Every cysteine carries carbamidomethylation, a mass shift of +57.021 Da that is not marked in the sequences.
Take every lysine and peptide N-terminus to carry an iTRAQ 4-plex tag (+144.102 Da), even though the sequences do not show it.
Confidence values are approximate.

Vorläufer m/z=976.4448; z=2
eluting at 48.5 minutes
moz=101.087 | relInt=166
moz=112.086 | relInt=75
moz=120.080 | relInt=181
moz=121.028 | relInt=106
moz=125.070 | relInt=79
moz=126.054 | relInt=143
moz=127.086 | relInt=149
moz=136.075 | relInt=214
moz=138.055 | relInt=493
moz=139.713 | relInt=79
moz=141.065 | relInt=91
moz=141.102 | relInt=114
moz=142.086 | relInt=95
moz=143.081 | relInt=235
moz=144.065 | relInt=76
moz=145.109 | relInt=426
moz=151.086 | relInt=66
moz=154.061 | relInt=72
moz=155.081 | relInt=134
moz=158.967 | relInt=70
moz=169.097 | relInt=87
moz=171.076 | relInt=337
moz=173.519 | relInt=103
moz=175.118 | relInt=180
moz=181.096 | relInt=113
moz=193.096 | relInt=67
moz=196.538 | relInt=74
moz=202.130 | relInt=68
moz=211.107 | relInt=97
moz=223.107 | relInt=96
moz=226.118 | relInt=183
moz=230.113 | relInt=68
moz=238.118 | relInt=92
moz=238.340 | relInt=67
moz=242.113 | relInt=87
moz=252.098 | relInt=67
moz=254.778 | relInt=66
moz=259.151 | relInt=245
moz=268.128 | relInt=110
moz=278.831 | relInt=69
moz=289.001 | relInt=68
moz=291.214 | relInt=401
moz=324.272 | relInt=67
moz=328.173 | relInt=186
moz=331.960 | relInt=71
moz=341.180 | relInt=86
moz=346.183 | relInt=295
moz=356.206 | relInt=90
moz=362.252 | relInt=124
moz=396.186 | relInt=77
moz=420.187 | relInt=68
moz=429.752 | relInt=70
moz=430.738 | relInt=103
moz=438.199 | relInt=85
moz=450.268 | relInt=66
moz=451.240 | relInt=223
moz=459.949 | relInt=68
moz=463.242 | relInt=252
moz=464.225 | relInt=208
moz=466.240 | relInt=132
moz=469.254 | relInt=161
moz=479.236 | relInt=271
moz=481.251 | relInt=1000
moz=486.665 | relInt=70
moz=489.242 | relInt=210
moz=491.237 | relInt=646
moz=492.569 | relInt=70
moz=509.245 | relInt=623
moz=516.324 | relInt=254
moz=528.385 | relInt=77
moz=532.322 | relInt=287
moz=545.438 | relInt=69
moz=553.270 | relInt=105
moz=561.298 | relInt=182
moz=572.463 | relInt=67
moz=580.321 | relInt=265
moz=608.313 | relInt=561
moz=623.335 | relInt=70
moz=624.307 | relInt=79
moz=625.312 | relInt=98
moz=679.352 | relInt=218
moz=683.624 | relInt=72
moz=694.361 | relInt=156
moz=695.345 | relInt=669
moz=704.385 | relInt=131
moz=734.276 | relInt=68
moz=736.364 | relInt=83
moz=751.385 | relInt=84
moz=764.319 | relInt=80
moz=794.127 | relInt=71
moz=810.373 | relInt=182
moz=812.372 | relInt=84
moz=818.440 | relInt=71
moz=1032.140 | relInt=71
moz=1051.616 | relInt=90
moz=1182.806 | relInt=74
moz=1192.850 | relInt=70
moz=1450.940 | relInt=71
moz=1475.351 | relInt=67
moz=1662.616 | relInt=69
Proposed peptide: NSYVAGQYDDAASYQR (high)
Mods: only the fixed ones
Formula: C81[13C]3H122N23[15N]O30
Error: -4.1 ppm
Matched intensity: 40%
Cleavages seen: 11 of 15
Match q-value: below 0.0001
Observed mass: 1950.875 Da
Peak assignments: 112.086 R-NH3 immonium, 136.075 Y immonium, 145.109 intact tag, 175.118 y1, 230.113 int AAS, 259.151 b1, 328.173 b2-H2O, 346.183 b2, 420.187 int AGQY, 466.240 y3, 481.251 a3, 491.237 b3-H2O, 509.245 b3, 553.270 y4, 580.321 a4, 608.313 b4, 624.307 y5, 679.352 b5, 695.345 y6, 810.373 y7

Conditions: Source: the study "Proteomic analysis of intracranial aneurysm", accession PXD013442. The sample was sourced from Homo sapiens. Sample details: material: brain vessel tissue; groups in itraq mix: control and three intracranial aneurysm subgroups (pooled). Proteins were proteolysed with trypsin. The spectra come from LTQ Orbitrap, and fragmentation was by HCD.